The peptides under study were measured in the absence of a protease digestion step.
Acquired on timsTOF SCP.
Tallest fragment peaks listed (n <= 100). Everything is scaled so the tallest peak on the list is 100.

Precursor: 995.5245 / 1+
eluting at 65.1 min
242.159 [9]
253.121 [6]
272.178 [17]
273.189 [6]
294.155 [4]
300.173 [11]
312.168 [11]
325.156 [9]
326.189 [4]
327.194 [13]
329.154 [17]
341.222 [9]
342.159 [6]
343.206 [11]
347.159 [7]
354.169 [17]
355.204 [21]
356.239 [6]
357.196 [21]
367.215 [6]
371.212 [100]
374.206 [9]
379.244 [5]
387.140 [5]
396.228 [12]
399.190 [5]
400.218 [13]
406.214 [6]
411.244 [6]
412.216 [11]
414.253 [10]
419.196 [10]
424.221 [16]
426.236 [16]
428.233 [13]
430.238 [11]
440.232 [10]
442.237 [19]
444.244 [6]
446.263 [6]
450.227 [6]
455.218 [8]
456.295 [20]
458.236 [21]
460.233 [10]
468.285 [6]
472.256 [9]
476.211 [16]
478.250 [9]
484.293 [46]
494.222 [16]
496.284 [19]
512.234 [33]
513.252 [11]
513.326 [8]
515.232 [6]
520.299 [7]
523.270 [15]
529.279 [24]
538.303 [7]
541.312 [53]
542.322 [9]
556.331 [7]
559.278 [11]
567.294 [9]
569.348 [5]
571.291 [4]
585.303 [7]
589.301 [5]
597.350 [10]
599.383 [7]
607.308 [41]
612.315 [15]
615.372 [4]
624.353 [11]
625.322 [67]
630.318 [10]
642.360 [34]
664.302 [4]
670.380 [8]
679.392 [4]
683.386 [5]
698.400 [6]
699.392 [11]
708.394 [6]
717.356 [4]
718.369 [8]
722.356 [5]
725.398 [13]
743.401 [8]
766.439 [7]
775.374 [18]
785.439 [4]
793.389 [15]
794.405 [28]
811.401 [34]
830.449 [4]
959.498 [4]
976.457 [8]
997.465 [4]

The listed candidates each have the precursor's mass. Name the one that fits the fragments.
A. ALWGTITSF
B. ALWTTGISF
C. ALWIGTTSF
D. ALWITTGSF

ALWIGTTSF (C). Count of matched b and y ions: 10 for A, 8 for B, 12 for C and 8 for D.

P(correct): 0.99
Annotation:
371.212  b3
625.322  y6
541.312  b5
484.293  b4
607.308  y6-18
811.401  y7
642.360  b6
512.234  y5
357.196  internal WIG
458.236  internal WIGT
456.295  a4
354.169  y3
494.222  y5-18
793.389  y7-18
725.398  b7-18
624.353  b6-18
343.206  a3
542.322  b5 M+1
513.326  a5
743.401  b7
455.218  y4
347.159  internal GTTS
253.121  y2
830.449  b8